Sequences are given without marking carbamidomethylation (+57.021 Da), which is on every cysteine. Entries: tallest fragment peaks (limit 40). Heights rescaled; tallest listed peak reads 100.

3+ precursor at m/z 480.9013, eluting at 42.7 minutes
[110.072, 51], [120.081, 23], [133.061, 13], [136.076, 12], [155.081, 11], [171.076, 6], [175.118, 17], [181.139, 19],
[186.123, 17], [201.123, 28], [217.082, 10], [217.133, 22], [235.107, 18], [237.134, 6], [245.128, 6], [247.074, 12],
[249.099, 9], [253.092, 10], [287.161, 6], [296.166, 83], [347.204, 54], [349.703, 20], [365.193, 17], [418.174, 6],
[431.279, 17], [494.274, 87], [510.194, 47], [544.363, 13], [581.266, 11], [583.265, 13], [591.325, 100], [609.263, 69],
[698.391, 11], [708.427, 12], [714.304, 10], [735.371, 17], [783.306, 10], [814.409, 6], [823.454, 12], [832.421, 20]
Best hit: N(deam)EQHVPGSPFTAR
Certainty: moderate
Not ruled out: NEQ(deam)HVPGSPFTAR, very low
These differ only in where the modification sits.
Organism: Homo sapiens
Observed mass: 1439.682 Da
Annotation (best match):
110.07: immonium H
120.08: immonium F
155.08: PG internal
175.12: y1
217.08: a2
217.13: PF-CO internal
237.13: HV internal
245.13: PF internal
287.16: y5-H2O++
296.17: y5++
347.20: y3
365.19: QHV internal
494.27: y4
510.19: b4
581.27: a5
591.33: y5
609.26: b5
735.37: y7

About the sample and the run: Taxon: Homo sapiens. Recorded for this sample: strain: HCA2-hTert; material: primary fibroblasts; genotype: wild type; treatment: heavy SILAC labeling (13C6 Arg, 13C6 Lys); time: 4 days of labeling; medium: SILAC MEM with 15% dialyzed FBS; setting: confluent quiescent culture; fraction: 4. How were the ions fragmented? By HCD.